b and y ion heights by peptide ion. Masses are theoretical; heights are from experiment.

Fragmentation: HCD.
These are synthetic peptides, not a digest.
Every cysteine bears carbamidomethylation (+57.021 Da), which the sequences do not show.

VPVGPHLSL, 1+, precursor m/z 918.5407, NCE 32
197.128;10% (b2)
469.277;30% (y4)
566.330;50% (y5)
587.330;57% (b6)
623.351;100% (y6)
700.414;90% (b7)
722.420;16% (y7)
787.446;35% (b8)
819.472;84% (y8)

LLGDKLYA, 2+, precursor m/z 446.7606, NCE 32
227.175;47% (b2)
253.118;23% (y2)
284.197;3% (b3)
366.202;5% (y3)
390.219;2% (y7^2+)
399.224;8% (b4)
494.297;19% (y4)
527.319;80% (b5)
609.324;8% (y5)
640.403;19% (b6)
666.346;100% (y6)
779.430;38% (y7)
803.466;3% (b7)

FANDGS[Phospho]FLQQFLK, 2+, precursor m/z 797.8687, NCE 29
147.113;85% (y1)
219.113;100% (b2)
260.197;67% (y2)
333.156;55% (b3)
407.265;56% (y3)
448.183;25% (b4)
535.324;74% (y4)
663.382;96% (y5)
776.466;82% (y6)
923.535;43% (y7)
1147.555;38% (y9)

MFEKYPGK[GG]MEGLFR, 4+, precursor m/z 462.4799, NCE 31
175.119;24% (y1)
279.116;14% (b2)
322.187;70% (y2)
408.159;4% (b3)
435.271;18% (y3)
492.293;100% (y4)
497.761;8% (y7^2+)
536.254;5% (b4)
548.268;4% (b8^2+)
574.798;56% (y9^2+)
621.336;67% (y5)
656.329;13% (y10^2+)
699.317;14% (b5)
720.377;16% (y11^2+)
752.376;54% (y6)
784.898;9% (y12^2+)
1051.535;9% (y8)
1148.588;8% (y9)

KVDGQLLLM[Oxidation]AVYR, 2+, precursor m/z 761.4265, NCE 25
343.198;100% (b3)
768.407;50% (y6)
881.491;50% (y7)
1179.655;50% (y10)
1294.682;100% (y11)

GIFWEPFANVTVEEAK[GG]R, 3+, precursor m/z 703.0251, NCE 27
171.113;8% (b2)
175.119;5% (y1)
318.181;15% (b3)
417.257;4% (y2)
473.751;3% (y7^2+)
488.294;9% (y3)
504.261;7% (b4)
580.307;2% (y9^2+)
615.826;2% (y10^2+)
617.337;12% (y4)
633.303;8% (b5)
689.360;4% (y11^2+)
737.886;100% (y12^2+)
746.379;33% (y5)
802.407;17% (y13^2+)
845.448;17% (y6)
877.424;3% (b7)
895.447;11% (y14^2+)
946.495;37% (y7)
968.981;4% (y15^2+)
1045.564;6% (y8)
1062.504;3% (b9)
1159.607;6% (y9)
1161.573;2% (b10)
1230.644;7% (y10)
1474.765;5% (y12)

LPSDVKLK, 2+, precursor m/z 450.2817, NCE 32
147.113;8% (y1)
211.144;5% (b2)
260.197;6% (y2)
320.687;1% (b6^2+)
345.213;2% (y6^2+)
388.292;8% (y3)
393.740;100% (y7^2+)
413.203;2% (b4)
487.360;12% (y4)
512.271;2% (b5)
602.387;14% (y5)
640.366;10% (b6)
689.419;58% (y6)
786.472;36% (y7)

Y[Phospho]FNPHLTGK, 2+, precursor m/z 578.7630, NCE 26
147.113;9% (y1)
204.134;17% (y2)
278.166;1% (y5^2+)
305.182;25% (y3)
326.692;1% (y6^2+)
383.714;14% (y7^2+)
391.105;25% (b2)
418.266;15% (y4)
457.248;8% (y8^2+)
505.148;15% (b3)
555.325;15% (y5)
652.378;100% (y6)
739.260;11% (b5)
766.421;39% (y7)
852.344;14% (b6)
913.489;1% (y8)
953.392;7% (b7)
1010.413;4% (b8)

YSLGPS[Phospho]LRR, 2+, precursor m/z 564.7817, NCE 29
175.119;100% (y1)
251.103;99% (b2)
331.220;10% (y2)
354.681;13% (y5^2+)
383.192;68% (y6^2+)
421.208;30% (b4)
439.734;77% (y7^2+)
444.304;35% (y3)
483.250;35% (y8^2+)
708.355;50% (y5)
765.377;58% (y6)
878.461;30% (y7)

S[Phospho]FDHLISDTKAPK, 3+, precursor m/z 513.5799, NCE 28
147.113;9% (y1)
222.152;3% (y4^2+)
244.166;13% (y2)
272.676;100% (y5^2+)
315.203;20% (y3)
330.190;4% (y6^2+)
373.706;14% (y7^2+)
430.248;4% (y8^2+)
443.298;10% (y4)
486.790;3% (y9^2+)
544.345;12% (y5)
555.319;24% (y10^2+)
567.160;3% (b4)
612.833;15% (y11^2+)
659.372;12% (y6)
680.244;11% (b5)
686.367;3% (y12^2+)
696.813;2% (b12^2+)
746.404;24% (y7)
793.328;4% (b6)
859.488;5% (y8)
972.572;2% (y9)
995.387;7% (b8)

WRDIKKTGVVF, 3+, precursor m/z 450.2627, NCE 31
166.086;100% (y1)
265.155;13% (y2)
343.188;4% (b2)
389.745;2% (y7^2+)
414.248;8% (b6^2+)
446.287;11% (y8^2+)
458.215;65% (b3)
464.772;3% (b7^2+)
493.283;7% (b8^2+)
542.817;100% (b9^2+)
571.299;6% (b4)
592.351;76% (b10^2+)
650.387;6% (y6)
699.394;11% (b5)
778.482;3% (y7)
827.489;9% (b6)
928.536;1% (b7)